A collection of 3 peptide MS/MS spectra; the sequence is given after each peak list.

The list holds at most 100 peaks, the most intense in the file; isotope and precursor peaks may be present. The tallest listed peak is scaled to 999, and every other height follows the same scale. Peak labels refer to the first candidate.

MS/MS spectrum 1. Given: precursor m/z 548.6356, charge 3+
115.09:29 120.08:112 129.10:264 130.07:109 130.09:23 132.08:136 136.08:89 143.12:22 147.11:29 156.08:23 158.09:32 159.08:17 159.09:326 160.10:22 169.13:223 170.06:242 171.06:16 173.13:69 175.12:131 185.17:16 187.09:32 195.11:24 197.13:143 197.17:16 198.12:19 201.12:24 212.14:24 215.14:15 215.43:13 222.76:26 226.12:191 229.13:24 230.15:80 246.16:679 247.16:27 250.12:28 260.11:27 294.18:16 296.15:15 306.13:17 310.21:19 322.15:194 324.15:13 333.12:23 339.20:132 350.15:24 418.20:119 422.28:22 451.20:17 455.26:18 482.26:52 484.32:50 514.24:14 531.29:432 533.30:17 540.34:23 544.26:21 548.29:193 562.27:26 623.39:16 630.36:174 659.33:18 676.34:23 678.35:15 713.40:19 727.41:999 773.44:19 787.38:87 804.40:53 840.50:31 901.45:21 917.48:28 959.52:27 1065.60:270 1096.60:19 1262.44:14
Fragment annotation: 136.08 [immonium Y] | 158.09 [y1-NH3] | 159.09 [immonium W] | 160.10 [immonium W isotope] | 169.13 [internal PV-CO] | 175.12 [y1] | 197.13 [internal PV] | 198.12 [internal PQ-CO] | 212.14 [internal TK-H2O] | 226.12 [internal PQ] | 229.13 [y2-NH3] | 230.15 [internal TK] | 246.16 [y2] | 247.16 [y2 isotope] | 310.21 [internal IPV] | 322.15 [a2] | 339.20 [internal PQI] | 350.15 [b2] | 418.20 [y4] | 451.20 [b3] | 455.26 [internal TKPQ] | 482.26 [internal PVLGD] | 531.29 [y5] | 533.30 [y10++] | 562.27 [b4-NH3] | 630.36 [y6] | 659.33 [b5-NH3] | 676.34 [b5] | 727.41 [y7] | 787.38 [b6-NH3] | 804.40 [b6] | 840.50 [y8] | 917.48 [b7] | 1065.60 [y10] | 1096.60 [b9-NH3]
Ranked matches:
1. WYTKPQIPVLGDAR (confident)
Formula: C77H118N20O20 | Theoretical neutral mass: 1642.8831 Da | Backbone bonds with an ion: 11 of 13 | Residues whose order the peaks leave open: W1-Y2, G11-D12

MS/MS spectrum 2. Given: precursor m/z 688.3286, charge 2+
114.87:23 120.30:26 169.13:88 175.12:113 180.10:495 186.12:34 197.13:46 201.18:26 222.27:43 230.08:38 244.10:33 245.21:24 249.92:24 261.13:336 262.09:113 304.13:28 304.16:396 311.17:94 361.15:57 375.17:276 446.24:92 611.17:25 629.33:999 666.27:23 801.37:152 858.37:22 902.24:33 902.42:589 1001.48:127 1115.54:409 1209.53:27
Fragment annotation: 175.12 [y1] | 197.13 [b2-CH4SO] | 261.13 [b2] | 262.09 [internal M(+15.99)N] | 304.16 [y2] | 311.17 [b3-CH4SO] | 361.15 [internal M(+15.99)NV] | 375.17 [b3] | 629.33 [y5] | 801.37 [y7] | 902.42 [y8] | 1001.48 [y9] | 1115.54 [y10]
Ranked matches:
1. IM(+15.99)NVTGDPIDER (confident)
Formula: C56H94N16O22S | Theoretical neutral mass: 1374.6449 Da | Backbone bonds with an ion: 7 of 11 | From protein: ATP synthase subunit beta (BJF96_g6246, A0A2J8CRE1) | Residues whose order the peaks leave open: I1-M2, G6-D7, P8-D10

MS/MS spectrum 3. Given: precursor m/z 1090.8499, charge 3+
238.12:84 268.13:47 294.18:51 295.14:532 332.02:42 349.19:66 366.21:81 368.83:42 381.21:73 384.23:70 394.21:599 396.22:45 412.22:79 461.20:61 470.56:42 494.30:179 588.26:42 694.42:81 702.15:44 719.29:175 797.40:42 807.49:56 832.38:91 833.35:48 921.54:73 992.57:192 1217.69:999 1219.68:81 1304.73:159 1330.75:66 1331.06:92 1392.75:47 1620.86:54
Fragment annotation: 294.18 [y2] | 295.14 [b4-H2O] | 381.21 [y3] | 384.23 [a5] | 394.21 [b5-H2O] | 412.22 [b5] | 461.20 [internal PFTD] | 494.30 [y4] | 694.42 [y6] | 719.29 [internal PFTDEE] | 807.49 [y7] | 921.54 [y8] | 992.57 [y9] | 1217.69 [y12] | 1304.73 [y13]
Ranked matches:
1. GGPTVPFTDEEISSSM(+15.99)NNSSPGAANLSILSFK (fairly confident)
Formula: C140H220N36O52S | Theoretical neutral mass: 3269.5398 Da | Backbone bonds with an ion: 10 of 31 | Residues whose order the peaks leave open: G1-V5, P6-S19, P21-A23, S27-I28, F31-K32

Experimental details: Organism(s): Verticillium dahliae JR2. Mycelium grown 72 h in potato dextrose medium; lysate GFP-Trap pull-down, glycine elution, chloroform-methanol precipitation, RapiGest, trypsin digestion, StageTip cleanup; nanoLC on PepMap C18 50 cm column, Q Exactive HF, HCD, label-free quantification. Proteins were subjected to digestion with trypsin. These spectra were measured on Q Exactive HF. Multiply charged fragments may be listed at their singly charged m/z, since the data were charge-deconvoluted.